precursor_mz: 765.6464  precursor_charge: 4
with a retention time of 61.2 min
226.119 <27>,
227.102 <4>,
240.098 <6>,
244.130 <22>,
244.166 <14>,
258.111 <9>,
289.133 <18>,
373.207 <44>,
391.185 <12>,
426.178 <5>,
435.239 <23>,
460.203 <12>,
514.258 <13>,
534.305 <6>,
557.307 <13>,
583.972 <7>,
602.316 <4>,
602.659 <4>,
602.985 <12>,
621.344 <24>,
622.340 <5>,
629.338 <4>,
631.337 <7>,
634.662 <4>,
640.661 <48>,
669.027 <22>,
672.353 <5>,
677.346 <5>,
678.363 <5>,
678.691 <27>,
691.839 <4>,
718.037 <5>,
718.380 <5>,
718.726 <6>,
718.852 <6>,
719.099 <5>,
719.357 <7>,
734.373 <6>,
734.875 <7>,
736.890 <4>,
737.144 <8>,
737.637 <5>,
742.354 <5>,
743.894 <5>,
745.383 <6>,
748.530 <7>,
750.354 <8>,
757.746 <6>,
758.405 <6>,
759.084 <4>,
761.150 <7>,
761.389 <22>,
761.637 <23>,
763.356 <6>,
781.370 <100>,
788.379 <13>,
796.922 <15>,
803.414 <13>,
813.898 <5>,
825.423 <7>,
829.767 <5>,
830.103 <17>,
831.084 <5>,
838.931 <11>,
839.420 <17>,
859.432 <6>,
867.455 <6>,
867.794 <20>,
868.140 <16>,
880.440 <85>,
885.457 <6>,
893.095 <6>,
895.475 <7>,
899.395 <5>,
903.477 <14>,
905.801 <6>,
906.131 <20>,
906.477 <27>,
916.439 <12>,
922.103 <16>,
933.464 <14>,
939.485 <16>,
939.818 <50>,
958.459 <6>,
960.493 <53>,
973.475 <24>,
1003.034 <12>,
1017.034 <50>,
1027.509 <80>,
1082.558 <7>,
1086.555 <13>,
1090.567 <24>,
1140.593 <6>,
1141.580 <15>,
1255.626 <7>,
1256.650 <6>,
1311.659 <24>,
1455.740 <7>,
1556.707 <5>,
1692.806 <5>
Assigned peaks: 435.239 = y3 +C[+57.0215]KK | 534.305 = y4 +V | 621.344 = y5 +S | 781.370 = y6 +C[+57.0215] | 391.185 = y6(2+) | 880.440 = y7 +V | 1027.509 = y8 +F | 514.258 = y8(2+) | 1140.593 = y9 +I | 1311.659 = y11 +GN | 734.373 = y13(2+) +GV | 859.432 = y15(2+) +LH | 757.746 = y19(3+) | 829.767 = y21(3+) +SE | 867.455 = y22(3+) +L | 905.801 = y23(3+) +D | 939.485 = y24(3+) +T | 736.890 = y25(4+) +K | 244.130 = b2 +DK | 460.203 = b4 +TD | 1455.740 = b12 | 796.922 = b13(2+) +H | 825.423 = b14(2+) +G | 903.477 = b16(2+) +VG | 602.659 = b16(3+) | 960.493 = b17(2+) +N | 640.661 = b17(3+) | 1017.034 = b18(2+) +I | 678.363 = b18(3+) | 1090.567 = b19(2+) +F | 763.356 = y6-H2O | 226.119 = b2-H2O | 227.102 = b2-NH3 | 761.150 = prec-H2O(4+) | 761.389 = prec-NH3(4+) | 289.133 = int. C[+57.0215]K | 734.875 = y13(2+) isotope | 737.144 = y25(4+) isotope | 761.637 = prec-NH3(4+) isotope | 906.131 = y23(3+) isotope | 939.818 = y24(3+) isotope
Peptide: DKTDLSEHRFLLHGVGNIFVC[+57.0215]SVC[+57.0215]KK
Posterior probability: 99%
Elemental formula: C134H215N39O39S2; Calculated mass: 3058.5481 Da; Bonds covered: 19 of 25; Source protein: PR domain zinc finger protein 2 (PRDM2, Q13029); Residues: 1173-1198; Neutral mass: 3058.556 Da

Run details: The sample is from Homo sapiens. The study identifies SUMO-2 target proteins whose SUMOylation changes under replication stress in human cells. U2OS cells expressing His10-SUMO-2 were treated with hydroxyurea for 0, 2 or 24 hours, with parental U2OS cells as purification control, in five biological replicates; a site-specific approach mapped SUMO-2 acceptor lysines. Conditions of this sample: strain: U2OS; treatment: untreated; time: 0 h; extract: His10-SUMO-2 conjugate purification (denaturing). Digestion protease: trypsin. Fragmented by HCD.